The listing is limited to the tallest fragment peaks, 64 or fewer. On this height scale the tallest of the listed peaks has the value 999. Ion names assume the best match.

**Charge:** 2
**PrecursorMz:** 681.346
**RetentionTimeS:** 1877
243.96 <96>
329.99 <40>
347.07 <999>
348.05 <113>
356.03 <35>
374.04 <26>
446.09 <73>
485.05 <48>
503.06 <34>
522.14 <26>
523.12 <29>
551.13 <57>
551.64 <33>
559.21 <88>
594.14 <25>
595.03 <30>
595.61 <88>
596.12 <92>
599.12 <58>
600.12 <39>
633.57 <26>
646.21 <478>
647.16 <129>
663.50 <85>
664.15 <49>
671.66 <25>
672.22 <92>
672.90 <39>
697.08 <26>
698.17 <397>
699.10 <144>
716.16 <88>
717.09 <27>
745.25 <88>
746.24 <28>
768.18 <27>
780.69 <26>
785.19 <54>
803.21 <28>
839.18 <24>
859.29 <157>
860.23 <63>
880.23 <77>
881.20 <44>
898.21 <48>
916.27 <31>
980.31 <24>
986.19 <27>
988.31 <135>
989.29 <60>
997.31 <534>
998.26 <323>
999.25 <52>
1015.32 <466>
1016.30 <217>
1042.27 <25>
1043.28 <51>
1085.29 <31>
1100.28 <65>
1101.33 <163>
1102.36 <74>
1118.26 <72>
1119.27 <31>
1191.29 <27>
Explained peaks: 243.96 = y2 +PK, 347.07 = y3 +C, 446.09 = y4 +V, 559.21 = y5 +L, 646.21 = y6 +S, 745.25 = y7 +V, 859.29 = y8 +N, 988.31 = y9 +E, 551.13 = y10^2 +L, 374.04 = b3 +EML, 503.06 = b4 +E, 716.16 = b6 +NV, 803.21 = b7 +S, 916.27 = b8 +L, 1015.32 = b9 +V, 1118.26 = b10 +C, 329.99 = y3-NH3, 356.03 = b3-H2O, 485.05 = b4-H2O, 599.12 = b5-H2O, 698.17 = b6-H2O, 785.19 = b7-H2O, 898.21 = b8-H2O, 997.31 = b9-H2O, 1100.28 = b10-H2O, 1101.33 = b10-NH3 or y10, 672.22 = precursor-H2O^2, 647.16 = y6 isotope, 717.09 = b6 isotope, 746.24 = y7 isotope, 860.23 = y8 isotope, 989.29 = y9 isotope, 998.26 = b9-H2O isotope, 1016.30 = b9 isotope, 1119.27 = b10 isotope
Proposed peptide: EMLENVSLVCPK (almost certain)
Monoisotopic mass: 1360.6731 Da
Explained intensity: 79%
Source protein: Apolipoprotein B-100 (APOB, P04114)
Taxon: Homo sapiens
Observed mass: 1360.677 Da

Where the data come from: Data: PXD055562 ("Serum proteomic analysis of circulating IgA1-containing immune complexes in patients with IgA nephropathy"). Species sampled: Homo sapiens. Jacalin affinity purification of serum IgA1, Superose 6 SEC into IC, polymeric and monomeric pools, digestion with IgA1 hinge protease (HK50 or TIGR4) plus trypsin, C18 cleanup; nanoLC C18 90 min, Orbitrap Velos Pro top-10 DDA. Experimental condition: material: blood serum; extract: IgA1 immune complex fraction. The proteins were cleaved with trypsin. Measurements were performed with LTQ Orbitrap Velos as the instrument. Fragment m/z values are accurate only to about 0.5.